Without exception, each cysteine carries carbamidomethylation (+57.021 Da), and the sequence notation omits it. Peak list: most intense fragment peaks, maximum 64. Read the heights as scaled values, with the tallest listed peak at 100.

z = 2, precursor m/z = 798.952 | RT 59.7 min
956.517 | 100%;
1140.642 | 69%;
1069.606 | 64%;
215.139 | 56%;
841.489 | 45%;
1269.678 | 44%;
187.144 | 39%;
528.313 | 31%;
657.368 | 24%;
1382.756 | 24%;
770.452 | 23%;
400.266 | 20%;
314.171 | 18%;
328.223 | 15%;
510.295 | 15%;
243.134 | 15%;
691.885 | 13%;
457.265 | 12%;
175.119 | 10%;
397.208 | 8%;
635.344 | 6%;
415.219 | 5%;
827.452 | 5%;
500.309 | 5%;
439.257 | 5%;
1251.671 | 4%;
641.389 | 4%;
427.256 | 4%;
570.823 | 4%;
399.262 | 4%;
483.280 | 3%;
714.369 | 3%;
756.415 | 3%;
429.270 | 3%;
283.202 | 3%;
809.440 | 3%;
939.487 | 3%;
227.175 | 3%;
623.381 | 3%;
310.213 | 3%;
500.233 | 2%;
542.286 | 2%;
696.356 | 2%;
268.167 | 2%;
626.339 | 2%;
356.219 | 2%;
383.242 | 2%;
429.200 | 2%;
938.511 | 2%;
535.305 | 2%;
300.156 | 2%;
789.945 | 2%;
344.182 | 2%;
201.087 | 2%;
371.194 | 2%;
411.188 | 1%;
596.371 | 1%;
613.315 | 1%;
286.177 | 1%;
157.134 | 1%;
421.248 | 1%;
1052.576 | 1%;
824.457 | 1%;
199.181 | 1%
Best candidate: TLLEAIDAIEQPKR
Match probability: 99%
Alternative assignments: -
Modified residues: none
Formula: C70H121N19O23
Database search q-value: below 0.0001
Taxon: Sordaria macrospora
Order not shown by the fragments: T1-L2, E10-Q11, P12-K13
Ions assigned: 175.119 y1 | 400.266 y3 | 657.368 y5 | 770.452 y6 | 841.489 y7 | 421.248 y7(2+) | 956.517 y8 | 1069.606 y9 | 535.305 y9(2+) | 1140.642 y10 | 570.823 y10(2+) | 1269.678 y11 | 635.344 y11(2+) | 1382.756 y12 | 691.885 y12(2+) | 215.139 b2 | 328.223 b3 | 457.265 b4 | 641.389 b6 | 756.415 b7 | 827.452 b8 | 383.242 y3-NH3 | 824.457 y7-NH3 | 938.511 y8-H2O | 939.487 y8-NH3 | 1052.576 y9-NH3 | 1251.671 y11-H2O | 626.339 y11-H2O(2+) | 310.213 b3-H2O | 439.257 b4-H2O | 510.295 b5-H2O | 623.381 b6-H2O | 809.440 b8-H2O | 187.144 a2 | 429.270 a4 | 789.945 p-H2O(2+) | 199.181 int LL-CO | 201.087 int EA | 227.175 int LL | 243.134 int LE | 300.156 int AID | 314.171 int LEA | 356.219 int LLE | 371.194 int IEQ | 427.256 int LLEA | 429.200 int EAID

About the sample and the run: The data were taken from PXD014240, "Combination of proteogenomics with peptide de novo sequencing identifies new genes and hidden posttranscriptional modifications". The sample is from Sordaria macrospora. Sample details: strain: R19027 (wild type); genotype: wild type; genome: PRJNA391581; material: mycelium; time: 7 days; medium: BMM liquid medium; method: trypsin digestion, pH 8. Digestion was done with trypsin.